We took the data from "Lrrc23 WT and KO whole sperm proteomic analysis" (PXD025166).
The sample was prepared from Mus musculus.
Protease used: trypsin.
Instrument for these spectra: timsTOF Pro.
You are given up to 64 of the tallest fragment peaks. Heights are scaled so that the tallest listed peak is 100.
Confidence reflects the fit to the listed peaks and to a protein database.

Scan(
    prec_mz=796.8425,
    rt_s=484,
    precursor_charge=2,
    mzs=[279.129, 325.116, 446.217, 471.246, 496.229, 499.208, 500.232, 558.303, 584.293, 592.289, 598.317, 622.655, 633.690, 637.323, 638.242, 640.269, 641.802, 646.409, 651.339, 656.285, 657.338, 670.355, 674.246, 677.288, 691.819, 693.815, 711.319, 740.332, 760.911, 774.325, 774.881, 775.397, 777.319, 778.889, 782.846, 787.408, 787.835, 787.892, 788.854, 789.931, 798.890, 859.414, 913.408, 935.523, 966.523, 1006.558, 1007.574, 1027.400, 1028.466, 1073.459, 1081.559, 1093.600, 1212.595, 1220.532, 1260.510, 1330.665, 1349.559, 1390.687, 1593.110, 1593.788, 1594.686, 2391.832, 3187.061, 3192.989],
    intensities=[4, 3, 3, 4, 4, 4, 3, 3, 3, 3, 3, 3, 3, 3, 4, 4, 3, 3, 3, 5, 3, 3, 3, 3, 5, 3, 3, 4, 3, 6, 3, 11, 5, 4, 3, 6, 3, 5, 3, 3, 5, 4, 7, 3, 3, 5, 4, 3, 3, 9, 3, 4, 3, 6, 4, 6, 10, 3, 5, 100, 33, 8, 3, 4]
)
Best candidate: [Carbamidomethyl]-SVEFC[Carbamidomethyl]NDHDVWK (prob. 35%)
Measured neutral mass: 1591.670 Da
Peak labels: 787.835 [p-H2O²⁺], 1073.459 [y8], 1220.532 [y9], 1260.510 [b10], 1349.559 [y10]